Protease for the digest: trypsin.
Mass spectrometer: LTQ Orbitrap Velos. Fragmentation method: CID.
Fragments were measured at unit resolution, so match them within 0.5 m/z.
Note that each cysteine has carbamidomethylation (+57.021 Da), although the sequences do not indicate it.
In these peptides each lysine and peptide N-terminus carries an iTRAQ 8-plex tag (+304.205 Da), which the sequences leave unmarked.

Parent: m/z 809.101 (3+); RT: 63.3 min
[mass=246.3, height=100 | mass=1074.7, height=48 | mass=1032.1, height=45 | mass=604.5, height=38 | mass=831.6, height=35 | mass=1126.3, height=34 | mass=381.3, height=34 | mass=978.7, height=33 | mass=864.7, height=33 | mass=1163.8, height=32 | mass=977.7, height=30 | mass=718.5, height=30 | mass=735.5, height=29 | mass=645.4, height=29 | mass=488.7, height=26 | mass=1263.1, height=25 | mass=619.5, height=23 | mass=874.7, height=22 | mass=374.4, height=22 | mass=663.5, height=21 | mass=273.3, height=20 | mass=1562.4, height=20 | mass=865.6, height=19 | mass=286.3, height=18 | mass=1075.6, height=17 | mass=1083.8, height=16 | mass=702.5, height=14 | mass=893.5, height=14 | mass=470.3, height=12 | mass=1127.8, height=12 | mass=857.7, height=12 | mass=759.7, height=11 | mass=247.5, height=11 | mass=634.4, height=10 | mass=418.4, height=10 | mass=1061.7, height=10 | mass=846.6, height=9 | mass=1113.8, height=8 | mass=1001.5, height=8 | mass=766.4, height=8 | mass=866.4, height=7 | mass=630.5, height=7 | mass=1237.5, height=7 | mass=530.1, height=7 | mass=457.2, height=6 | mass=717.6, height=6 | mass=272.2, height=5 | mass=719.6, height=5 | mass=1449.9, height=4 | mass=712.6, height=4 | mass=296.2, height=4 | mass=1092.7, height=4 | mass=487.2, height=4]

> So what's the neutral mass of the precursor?
2424.281 Da, the result of (m/z minus 1.00728) times 3.

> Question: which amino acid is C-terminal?
Arginine (R).

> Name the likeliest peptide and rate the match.
INSVSSGLAEADLETFLQAR
How sure: secure, 99%

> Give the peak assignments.
246.3: y2
1126.3: b19²⁺
864.7: y7
1163.8: y10
977.7: y8
718.5: b4 or y6-NH3
735.5: y6
619.5: b3
874.7: b6-H2O
374.4: y3
865.6: y7 M+1
418.4: b1
717.6: y6-H2O
1092.7: y9

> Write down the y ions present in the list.
y2, y3, y6, y7, y8, y9 and y10.

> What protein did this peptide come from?
Citramalyl-CoA lyase, mitochondrial (Clybl, Q5I0K3, Rattus norvegicus), residues 106 to 125.

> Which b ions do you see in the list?
b1, b3 and b19.

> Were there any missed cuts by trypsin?
None.